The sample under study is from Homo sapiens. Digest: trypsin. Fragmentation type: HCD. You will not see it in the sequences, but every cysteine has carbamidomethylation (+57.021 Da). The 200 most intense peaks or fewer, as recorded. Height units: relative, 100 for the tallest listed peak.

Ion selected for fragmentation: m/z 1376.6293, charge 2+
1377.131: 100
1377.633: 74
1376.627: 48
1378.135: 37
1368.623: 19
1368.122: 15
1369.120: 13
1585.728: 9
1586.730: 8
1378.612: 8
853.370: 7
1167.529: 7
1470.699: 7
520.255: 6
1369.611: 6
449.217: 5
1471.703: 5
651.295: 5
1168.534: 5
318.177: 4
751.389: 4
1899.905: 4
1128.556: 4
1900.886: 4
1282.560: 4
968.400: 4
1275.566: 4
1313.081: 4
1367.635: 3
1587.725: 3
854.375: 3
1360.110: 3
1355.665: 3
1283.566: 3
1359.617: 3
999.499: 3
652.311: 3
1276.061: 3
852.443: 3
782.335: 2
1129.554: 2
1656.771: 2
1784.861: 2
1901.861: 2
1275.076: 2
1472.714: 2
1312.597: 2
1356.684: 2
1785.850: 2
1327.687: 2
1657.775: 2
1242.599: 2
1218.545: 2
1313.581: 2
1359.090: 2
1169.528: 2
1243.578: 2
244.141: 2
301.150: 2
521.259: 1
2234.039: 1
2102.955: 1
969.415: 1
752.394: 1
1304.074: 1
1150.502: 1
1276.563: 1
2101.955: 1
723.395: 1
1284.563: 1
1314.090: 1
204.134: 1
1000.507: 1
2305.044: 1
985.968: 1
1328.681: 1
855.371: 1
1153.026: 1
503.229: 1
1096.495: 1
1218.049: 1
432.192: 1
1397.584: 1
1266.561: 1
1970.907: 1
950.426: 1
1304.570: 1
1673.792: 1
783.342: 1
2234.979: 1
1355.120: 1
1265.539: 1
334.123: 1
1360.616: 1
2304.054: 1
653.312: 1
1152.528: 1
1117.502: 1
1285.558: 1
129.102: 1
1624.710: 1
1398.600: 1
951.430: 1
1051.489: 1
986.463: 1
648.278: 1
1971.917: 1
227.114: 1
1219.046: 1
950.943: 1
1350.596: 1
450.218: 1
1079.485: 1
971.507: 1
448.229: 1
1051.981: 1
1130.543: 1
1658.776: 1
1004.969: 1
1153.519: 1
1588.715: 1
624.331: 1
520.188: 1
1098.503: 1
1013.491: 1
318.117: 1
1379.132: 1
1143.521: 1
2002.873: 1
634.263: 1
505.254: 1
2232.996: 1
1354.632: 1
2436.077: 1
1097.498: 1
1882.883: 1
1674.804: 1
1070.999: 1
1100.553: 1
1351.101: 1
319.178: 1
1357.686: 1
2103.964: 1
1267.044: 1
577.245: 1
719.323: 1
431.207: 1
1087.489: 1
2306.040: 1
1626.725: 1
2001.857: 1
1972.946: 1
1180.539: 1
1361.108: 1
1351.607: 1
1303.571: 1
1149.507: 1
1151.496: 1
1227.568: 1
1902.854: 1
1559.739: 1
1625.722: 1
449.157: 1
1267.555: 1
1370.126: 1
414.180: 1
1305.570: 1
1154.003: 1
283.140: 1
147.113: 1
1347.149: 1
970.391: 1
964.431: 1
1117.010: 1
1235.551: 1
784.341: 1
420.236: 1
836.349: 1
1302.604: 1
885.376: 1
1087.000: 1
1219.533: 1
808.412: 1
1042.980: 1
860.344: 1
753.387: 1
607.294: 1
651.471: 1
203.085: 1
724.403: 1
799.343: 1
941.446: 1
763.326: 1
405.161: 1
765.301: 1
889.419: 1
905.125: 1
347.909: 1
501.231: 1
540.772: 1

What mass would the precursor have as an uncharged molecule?
Multiplying (m/z − 1.00728) by 2 gives a neutral mass of 2751.244 Da.

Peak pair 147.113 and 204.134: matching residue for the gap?
The distance between the peaks is 57.021, which fits the residue mass of glycine (G), 57.021.

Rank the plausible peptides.
SRGFGFVTFENIDDAKDAMMAMNGK
Chance of being right: 99%

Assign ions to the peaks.
129.102 is y1-18, 147.113 is y1, 203.085 is int AM, 204.134 is y2, 227.114 is b2-17, 244.141 is b2, 301.150 is y3-17, 318.177 is y3, 319.178 is y3 iso1, 334.123 is int AMM, 405.161 is int AMMA, 420.236 is a4, 431.207 is b4-17, 432.192 is y4-17, 448.229 is b4, 449.217 is y4, 450.218 is y4 iso1, 503.229 is y5-17, 505.254 is b5, 520.255 is y5, 521.259 is y5 iso1, 634.263 is y6-17, 651.295 is y6, 652.311 is b6, 653.312 is b6 iso1, 723.395 is a7, 724.403 is a7 iso1, 751.389 is b7, 752.394 is b7 iso1, 765.301 is y7-17, 782.335 is y7, 783.342 is y7 iso1, 784.341 is y7 iso2, 836.349 is y8-17, 852.443 is b8, 853.370 is y8, 854.375 is y8 iso1, 855.371 is y8 iso2, 941.446 is b17-18^2, 968.400 is y9, 971.507 is a9, 985.968 is b18^2, 986.463 is b18^2 iso1, 999.499 is b9, 1000.507 is b9 iso1, 1042.980 is b19-17^2, 1051.489 is b19^2, 1051.981 is b19^2 iso1, 1079.485 is y10-17, 1096.495 is y10, 1097.498 is y10 iso1, 1100.553 is a10, 1117.010 is b20^2, 1128.556 is b10, 1129.554 is b10 iso1, 1143.521 is b21-18^2, 1149.507 is y11-18, 1150.502 is y11-17, 1151.496 is y11-17 iso1, 1152.528 is b21^2, 1153.026 is b21^2 iso1, 1153.519 is b21^2 iso2, 1167.529 is y11, 1168.534 is y11 iso1, 1169.528 is y11 iso2, 1218.049 is b22^2, 1218.545 is b22^2 iso1, 1219.046 is b22^2 iso2, 1242.599 is b11, 1265.539 is y12-17, 1266.561 is b23-17^2, 1275.076 is b23^2, 1282.560 is y12, 1283.566 is y12 iso1, 1284.563 is y12 iso2, 1285.558 is y12 iso3, 1303.571 is b24^2, 1327.687 is a12, 1328.681 is a12 iso1, 1355.665 is b12, 1367.635 is p-18^2, 1368.122 is p-17^2, 1368.623 is p-17^2 iso1, 1369.120 is p-17^2 iso2, 1369.611 is p-17^2 iso3, 1376.627 is p^2, 1377.131 is p^2 iso1, 1377.633 is p^2 iso2, 1378.135 is p^2 iso3, 1397.584 is y13, 1470.699 is b13, 1471.703 is b13 iso1, 1472.714 is b13 iso2, 1585.728 is b14, 1586.730 is b14 iso1, 1587.725 is b14 iso2, 1588.715 is b14 iso3, 1624.710 is y15, 1625.722 is y15 iso1, 1626.725 is y15 iso2, 1656.771 is b15, 1657.775 is b15 iso1, 1658.776 is b15 iso2, 1784.861 is b16, 1785.850 is b16 iso1, 1882.883 is b17-17, 1899.905 is b17, 1970.907 is b18, 1971.917 is b18 iso1, 2001.857 is y18, 2002.873 is y18 iso1, 2101.955 is b19, 2102.955 is b19 iso1, 2103.964 is b19 iso2, 2232.996 is b20, 2304.054 is b21, 2305.044 is b21 iso1, 2306.040 is b21 iso2

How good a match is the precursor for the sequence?
m/z (calc) = 1376.6300; error = -0.5 ppm.

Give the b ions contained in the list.
b2, b4, b5, b6, b7, b8, b9, b10, b11, b12, b13, b14, b15, b16, b17, b18, b19, b20, b21, b22, b23 and b24.

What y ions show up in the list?
y1, y2, y3, y4, y5, y6, y7, y8, y9, y10, y11, y12, y13, y15 and y18.